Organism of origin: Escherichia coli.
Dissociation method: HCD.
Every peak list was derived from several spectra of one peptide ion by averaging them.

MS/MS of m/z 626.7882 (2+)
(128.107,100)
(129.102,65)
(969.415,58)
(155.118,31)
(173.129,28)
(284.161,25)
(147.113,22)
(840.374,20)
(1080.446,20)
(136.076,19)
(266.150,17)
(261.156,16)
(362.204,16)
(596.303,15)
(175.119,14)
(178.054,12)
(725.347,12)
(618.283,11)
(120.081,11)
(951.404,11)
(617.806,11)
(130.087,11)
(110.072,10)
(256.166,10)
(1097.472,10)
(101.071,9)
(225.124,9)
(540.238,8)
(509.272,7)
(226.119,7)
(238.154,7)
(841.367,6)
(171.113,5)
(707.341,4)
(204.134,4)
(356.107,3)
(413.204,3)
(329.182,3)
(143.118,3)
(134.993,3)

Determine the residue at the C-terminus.
K, that is, lysine.

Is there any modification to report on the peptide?
Modified: yes (acetylation on the N-terminus).

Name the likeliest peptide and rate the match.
{"[Acetyl]-LQEDESFTNK": "99%"}

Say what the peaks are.
101.071 [immonium Q], 120.081 [immonium F], 128.107 [a1], 129.102 [y1-H2O], 130.087 [y1-NH3], 147.113 [y1], 256.166 [a2], 261.156 [y2], 266.150 [b2-H2O], 284.161 [b2], 362.204 [y3], 413.204 [b3], 509.272 [y4], 540.238 [y9-H2O²⁺], 596.303 [y5], 707.341 [y6-H2O], 725.347 [y6], 840.374 [y7], 841.367 [y7 iso1], 951.404 [y8-H2O], 969.415 [y8], 1080.446 [y9-NH3], 1097.472 [y9]

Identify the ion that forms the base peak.
m/z 128.107 is a1: the first residue (L), charge 1+, minus CO.